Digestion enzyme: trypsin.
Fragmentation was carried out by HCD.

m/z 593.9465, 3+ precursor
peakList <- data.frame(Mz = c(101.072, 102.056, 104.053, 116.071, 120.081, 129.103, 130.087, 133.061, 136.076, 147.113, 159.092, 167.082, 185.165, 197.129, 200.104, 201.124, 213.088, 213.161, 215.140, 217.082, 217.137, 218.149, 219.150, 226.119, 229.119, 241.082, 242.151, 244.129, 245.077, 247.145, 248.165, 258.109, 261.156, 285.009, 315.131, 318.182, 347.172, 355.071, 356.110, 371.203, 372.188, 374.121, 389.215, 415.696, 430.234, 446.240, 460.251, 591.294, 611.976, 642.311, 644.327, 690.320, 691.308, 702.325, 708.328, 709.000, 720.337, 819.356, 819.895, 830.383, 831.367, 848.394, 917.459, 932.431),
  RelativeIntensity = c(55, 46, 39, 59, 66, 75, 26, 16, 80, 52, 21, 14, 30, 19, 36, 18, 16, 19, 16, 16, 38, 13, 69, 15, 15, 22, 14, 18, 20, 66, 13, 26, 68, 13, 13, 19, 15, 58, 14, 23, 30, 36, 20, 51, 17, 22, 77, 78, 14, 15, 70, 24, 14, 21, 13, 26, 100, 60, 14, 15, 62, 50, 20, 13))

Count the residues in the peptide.
A total of 15 residues.

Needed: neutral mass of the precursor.
Taking the proton mass 1.00728 off the m/z and then multiplying by 3 gives 1778.818 Da.

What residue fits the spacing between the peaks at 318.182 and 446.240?
Between the peaks lies a gap of 128.058, matching glutamine (Q), for which the residue mass is 128.059.

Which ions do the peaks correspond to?
147.113  y1
261.156  y2
389.215  y3
460.251  y4
591.294  y5
720.337  y6
848.394  y7
247.145  b2
318.182  b3
446.240  b4
819.356  b7
932.431  b8
129.103  y1-18
130.087  y1-17
244.129  y2-17
371.203  y3-18
372.188  y3-17
702.325  y6-18
830.383  y7-18
831.367  y7-17
415.696  y7-18^2
219.150  a2
200.104  internal-AQ
217.082  internal-N[Deamidated]E-28
242.151  internal-IQ
245.077  internal-N[Deamidated]E
258.109  internal-QE
315.131  internal-AQN[Deamidated]
347.172  internal-FAQ
356.110  internal-N[Deamidated]EE-18
374.121  internal-N[Deamidated]EE
101.072  Imm-Q
102.056  Imm-E
104.053  Imm-M
120.081  Imm-F

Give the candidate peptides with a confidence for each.
1) VFAQN[Deamidated]EEIQEMAQNK [very likely, 85%]
2) VFAQ[Deamidated]NEEIQEMAQNK [long shot, 15%]

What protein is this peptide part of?
Anterior gradient protein 3 (AGR3, Q8TD06), residues 80 to 94.

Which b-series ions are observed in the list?
b2, b3, b4, b7 and b8.

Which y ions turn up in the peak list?
y1, y2, y3, y4, y5, y6 and y7.

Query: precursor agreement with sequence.
The deviation from the calculated m/z of 593.9454 is +1.8 ppm.